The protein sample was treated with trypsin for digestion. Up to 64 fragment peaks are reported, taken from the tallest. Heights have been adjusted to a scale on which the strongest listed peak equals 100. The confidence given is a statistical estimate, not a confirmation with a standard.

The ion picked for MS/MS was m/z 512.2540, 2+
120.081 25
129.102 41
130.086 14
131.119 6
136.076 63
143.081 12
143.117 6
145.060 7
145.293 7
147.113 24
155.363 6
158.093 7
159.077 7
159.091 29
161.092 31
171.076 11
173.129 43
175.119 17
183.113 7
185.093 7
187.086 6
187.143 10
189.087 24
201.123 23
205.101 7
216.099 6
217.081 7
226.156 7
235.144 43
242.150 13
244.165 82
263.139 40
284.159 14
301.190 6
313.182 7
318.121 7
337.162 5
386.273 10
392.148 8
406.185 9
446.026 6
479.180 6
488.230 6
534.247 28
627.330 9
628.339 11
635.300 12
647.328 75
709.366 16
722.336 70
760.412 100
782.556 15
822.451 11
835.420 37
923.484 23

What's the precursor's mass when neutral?
Applying (m/z − 1.00728) × 2 yields 1022.493 Da.

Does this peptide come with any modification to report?
Yes. Reportable: deamidation on Q6.

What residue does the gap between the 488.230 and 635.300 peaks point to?
It works out to 147.070, which fits phenylalanine (F) (residue mass 147.068).

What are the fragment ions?
147.11 y1, 244.17 y2, 488.23 y4, 635.30 y5, 722.34 y6, 835.42 y7, 189.09 b2, 129.10 y1-H2O, 130.09 y1-NH3, 226.16 y2-H2O, 171.08 b2-H2O, 284.16 b3-H2O, 161.09 a2, 392.15 internal FQ(deam)D, 479.18 internal SFQ(deam)D, 120.08 imm. F

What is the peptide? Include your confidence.
TSLSFQ(deam)DPK (probable, 95%)

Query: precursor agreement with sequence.
The computed m/z is 512.2533; the error is therefore +1.4 ppm.

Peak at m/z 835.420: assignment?
m/z 835.420 is y7: the last 7 residues (LSFQDPK), charge 1+.